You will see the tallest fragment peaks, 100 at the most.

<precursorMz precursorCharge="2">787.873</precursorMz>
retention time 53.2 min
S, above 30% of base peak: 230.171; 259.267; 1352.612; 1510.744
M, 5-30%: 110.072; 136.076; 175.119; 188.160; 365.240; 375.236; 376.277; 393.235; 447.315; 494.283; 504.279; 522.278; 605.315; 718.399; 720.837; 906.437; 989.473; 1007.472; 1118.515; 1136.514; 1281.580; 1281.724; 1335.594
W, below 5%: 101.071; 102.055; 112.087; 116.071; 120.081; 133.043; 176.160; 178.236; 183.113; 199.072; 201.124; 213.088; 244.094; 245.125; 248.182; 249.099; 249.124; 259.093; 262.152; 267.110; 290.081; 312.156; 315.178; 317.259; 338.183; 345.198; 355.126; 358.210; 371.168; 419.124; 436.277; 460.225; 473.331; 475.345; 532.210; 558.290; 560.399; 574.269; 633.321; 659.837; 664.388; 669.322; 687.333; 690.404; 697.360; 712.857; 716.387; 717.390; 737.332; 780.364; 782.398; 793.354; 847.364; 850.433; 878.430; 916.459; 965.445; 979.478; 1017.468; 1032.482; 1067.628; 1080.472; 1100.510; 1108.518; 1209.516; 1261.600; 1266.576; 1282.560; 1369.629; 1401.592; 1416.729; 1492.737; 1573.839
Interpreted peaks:
175.119 → y1
262.152 → y2
375.236 → y3
504.279 → y4
633.321 → y5
793.354 → y6
906.437 → y7
393.235 → b1
522.278 → b2
782.398 → b4
245.125 → y2-NH3
358.210 → y3-NH3
989.473 → y8-CH4SO
1118.515 → y9-CH4SO
605.315 → b3-CH4SO
718.399 → b4-CH4SO
878.430 → b5-CH4SO
1007.472 → b6-CH4SO
1136.514 → b7-CH4SO
365.240 → a1
494.283 → a2
102.055 → E immonium
112.087 → R-NH3 immonium
133.043 → C(cam) immonium
136.076 → Y immonium
230.171 → tag ion
Proposed sequence: [TMT6plex]-YEM[Oxidation]LC[Carbamidomethyl]EELSR - 99%
Bonds covered: 9 of 9; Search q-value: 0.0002; Source protein: tRNA threonylcarbamoyladenosine biosynthesis protein TsaE (tsaE, O05515); Protein's organism: Bacillus subtilis; Stretches of unproven order: none

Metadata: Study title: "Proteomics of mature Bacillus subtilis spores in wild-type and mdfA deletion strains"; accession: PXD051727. Derived from Bacillus subtilis PY79. Recorded for this sample: strain: PY79; material: mature spores; extract: high pH reversed-phase peptide fraction; fraction: 1. enzyme=trypsin. The instrument was Orbitrap Fusion.